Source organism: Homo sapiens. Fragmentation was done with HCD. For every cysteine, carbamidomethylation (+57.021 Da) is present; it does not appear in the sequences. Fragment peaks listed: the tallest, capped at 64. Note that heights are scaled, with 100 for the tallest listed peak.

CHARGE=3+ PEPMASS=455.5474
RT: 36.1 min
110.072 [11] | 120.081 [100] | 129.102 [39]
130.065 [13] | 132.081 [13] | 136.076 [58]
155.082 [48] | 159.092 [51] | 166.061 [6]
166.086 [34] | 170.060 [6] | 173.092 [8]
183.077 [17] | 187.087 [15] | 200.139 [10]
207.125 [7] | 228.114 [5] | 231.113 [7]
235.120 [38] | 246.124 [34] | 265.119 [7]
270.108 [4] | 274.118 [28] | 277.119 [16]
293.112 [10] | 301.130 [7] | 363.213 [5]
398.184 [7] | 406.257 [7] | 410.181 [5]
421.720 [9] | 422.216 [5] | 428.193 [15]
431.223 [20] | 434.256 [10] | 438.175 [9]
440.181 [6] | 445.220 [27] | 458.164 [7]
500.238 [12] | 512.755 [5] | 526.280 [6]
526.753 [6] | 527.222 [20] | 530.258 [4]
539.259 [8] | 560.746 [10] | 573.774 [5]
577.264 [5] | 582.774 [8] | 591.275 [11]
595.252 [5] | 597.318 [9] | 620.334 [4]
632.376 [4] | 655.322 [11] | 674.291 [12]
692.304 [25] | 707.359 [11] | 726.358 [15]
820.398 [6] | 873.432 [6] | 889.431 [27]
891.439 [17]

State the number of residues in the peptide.
11 residues long.

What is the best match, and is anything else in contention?
EASWAKPHYEF, probability 0.99

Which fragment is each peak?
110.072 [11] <H immonium> | 120.081 [100] <F immonium> | 129.102 [39] <?>
130.065 [13] <?> | 132.081 [13] <?> | 136.076 [58] <Y immonium>
155.082 [48] <?> | 159.092 [51] <W immonium> | 166.061 [6] <?>
166.086 [34] <y1> | 170.060 [6] <?> | 173.092 [8] <a2>
183.077 [17] <b2-H2O> | 187.087 [15] <?> | 200.139 [10] <internal AK>
207.125 [7] <internal PH-CO> | 228.114 [5] <?> | 231.113 [7] <?>
235.120 [38] <internal PH> | 246.124 [34] <internal SW-CO> | 265.119 [7] <internal YE-CO>
270.108 [4] <b3-H2O> | 274.118 [28] <internal SW> | 277.119 [16] <y2-H2O>
293.112 [10] <internal YE> | 301.130 [7] <internal HY> | 363.213 [5] <internal KPH>
398.184 [7] <internal PHY> | 406.257 [7] <?> | 410.181 [5] <?>
421.720 [9] <?> | 422.216 [5] <?> | 428.193 [15] <?>
431.223 [20] <?> | 434.256 [10] <?> | 438.175 [9] <?>
440.181 [6] <y3-H2O> | 445.220 [27] <b8-H2O^2> | 458.164 [7] <?>
500.238 [12] <?> | 512.755 [5] <?> | 526.280 [6] <internal KPHY>
526.753 [6] <b9-H2O^2> | 527.222 [20] <b5-H2O> | 530.258 [4] <y8-H2O^2>
539.259 [8] <y8^2> | 560.746 [10] <?> | 573.774 [5] <y9-H2O^2>
577.264 [5] <?> | 582.774 [8] <y9^2> | 591.275 [11] <b10-H2O^2>
595.252 [5] <y4> | 597.318 [9] <?> | 620.334 [4] <?>
632.376 [4] <?> | 655.322 [11] <b6-H2O> | 674.291 [12] <y5-H2O>
692.304 [25] <y5> | 707.359 [11] <?> | 726.358 [15] <?>
820.398 [6] <y6> | 873.432 [6] <y7-H2O> | 889.431 [27] <b8-H2O>
891.439 [17] <y7>